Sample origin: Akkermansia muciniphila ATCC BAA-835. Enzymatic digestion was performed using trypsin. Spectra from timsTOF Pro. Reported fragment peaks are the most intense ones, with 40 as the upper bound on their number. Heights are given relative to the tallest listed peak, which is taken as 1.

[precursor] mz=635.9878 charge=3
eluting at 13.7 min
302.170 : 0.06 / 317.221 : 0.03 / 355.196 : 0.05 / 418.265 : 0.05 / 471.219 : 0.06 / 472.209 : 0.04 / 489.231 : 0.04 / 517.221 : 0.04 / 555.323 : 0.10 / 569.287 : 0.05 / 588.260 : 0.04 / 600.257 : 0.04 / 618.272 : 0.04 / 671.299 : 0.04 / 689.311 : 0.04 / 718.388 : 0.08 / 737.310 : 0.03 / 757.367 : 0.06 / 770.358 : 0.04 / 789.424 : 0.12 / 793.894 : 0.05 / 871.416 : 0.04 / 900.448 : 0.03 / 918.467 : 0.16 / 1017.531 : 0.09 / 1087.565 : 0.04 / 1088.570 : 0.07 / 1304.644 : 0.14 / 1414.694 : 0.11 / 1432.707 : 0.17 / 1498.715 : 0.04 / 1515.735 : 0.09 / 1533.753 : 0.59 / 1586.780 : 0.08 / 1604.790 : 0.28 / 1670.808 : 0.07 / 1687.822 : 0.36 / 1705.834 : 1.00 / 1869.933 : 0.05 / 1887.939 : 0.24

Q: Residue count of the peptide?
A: Number of residues: 18.

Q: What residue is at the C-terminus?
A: K, that is, lysine.

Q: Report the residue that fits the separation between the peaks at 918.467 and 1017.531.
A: Observed difference: 99.064. Matching residue: valine (V). Residue mass: 99.068.

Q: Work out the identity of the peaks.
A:
317.221 → y3
418.265 → y4
555.323 → y5
718.388 → y6
789.424 → y7
918.467 → y8
1017.531 → y9
1088.570 → y10
1304.644 → y12
1432.707 → y13
1533.753 → y14
1604.790 → y15
1705.834 → y16
569.287 → y16^3
302.170 → b3
900.448 → y8-H2O
1414.694 → y13-H2O
1515.735 → y14-H2O
1586.780 → y15-H2O
793.894 → y15-H2O^2
1687.822 → y16-H2O
355.196 → b4-H2O
871.416 → b9-H2O

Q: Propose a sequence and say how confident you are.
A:
#1 SITATQSEAVEAYHTAVK - confident